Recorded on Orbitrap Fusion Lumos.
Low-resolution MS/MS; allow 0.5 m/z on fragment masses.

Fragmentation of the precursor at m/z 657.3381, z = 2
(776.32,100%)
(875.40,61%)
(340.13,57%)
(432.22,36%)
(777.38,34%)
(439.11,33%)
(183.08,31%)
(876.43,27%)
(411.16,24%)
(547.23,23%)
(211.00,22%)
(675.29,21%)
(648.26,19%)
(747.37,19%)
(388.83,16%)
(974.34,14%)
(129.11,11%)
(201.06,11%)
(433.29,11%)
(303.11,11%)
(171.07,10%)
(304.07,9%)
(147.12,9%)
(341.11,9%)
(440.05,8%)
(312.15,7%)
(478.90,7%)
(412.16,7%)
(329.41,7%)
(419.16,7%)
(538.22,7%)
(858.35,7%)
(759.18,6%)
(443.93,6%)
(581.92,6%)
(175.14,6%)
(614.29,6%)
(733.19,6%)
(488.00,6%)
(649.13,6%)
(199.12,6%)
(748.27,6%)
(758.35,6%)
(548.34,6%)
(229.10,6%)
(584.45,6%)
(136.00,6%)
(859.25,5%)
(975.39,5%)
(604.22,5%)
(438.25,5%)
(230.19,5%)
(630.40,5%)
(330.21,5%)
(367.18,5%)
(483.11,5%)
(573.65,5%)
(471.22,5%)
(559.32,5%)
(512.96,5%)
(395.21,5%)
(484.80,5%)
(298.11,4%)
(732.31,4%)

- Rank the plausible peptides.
  [Ammonia-loss]-QVEVVTQDERK
Reliability: very high, 99%

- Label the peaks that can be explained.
  129.11: y(1)-H2O, 147.12: y(1), 183.08: a(2), 211.00: b(2), 303.11: y(2), 312.15: a(3), 340.13: b(3), 388.83: y(6)²⁺, 411.16: a(4), 432.22: y(3), 433.29: y(3) M+1, 438.25: y(7)²⁺, 439.11: b(4), 440.05: b(4) M+1, 538.22: b(5), 547.23: y(4), 548.34: y(4) M+1, 648.26: precursor-H2O²⁺, 675.29: y(5), 758.35: y(6)-H2O, 776.32: y(6), 777.38: y(6) M+1, 858.35: y(7)-NH3, 875.40: y(7), 876.43: y(7) M+1, 974.34: y(8), 975.39: y(8) M+1